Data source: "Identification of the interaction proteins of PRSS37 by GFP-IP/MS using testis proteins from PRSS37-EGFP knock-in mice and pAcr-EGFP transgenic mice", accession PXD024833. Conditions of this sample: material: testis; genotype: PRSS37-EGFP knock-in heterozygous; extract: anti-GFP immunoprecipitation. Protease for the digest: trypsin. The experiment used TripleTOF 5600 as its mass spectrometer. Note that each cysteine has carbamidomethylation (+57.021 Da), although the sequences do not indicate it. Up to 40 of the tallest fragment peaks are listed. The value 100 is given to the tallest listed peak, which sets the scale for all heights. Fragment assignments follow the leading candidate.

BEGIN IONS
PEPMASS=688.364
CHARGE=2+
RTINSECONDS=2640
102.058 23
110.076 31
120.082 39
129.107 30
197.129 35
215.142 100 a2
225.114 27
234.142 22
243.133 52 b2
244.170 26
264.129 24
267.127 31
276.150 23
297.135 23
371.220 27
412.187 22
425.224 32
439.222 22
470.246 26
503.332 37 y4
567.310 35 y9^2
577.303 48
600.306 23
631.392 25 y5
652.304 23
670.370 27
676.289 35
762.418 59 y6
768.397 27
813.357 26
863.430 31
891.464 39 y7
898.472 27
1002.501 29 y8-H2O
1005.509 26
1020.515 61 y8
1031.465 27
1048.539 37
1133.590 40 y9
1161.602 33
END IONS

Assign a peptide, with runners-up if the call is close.
ELLEEMQSLRK
Match probability: 0.99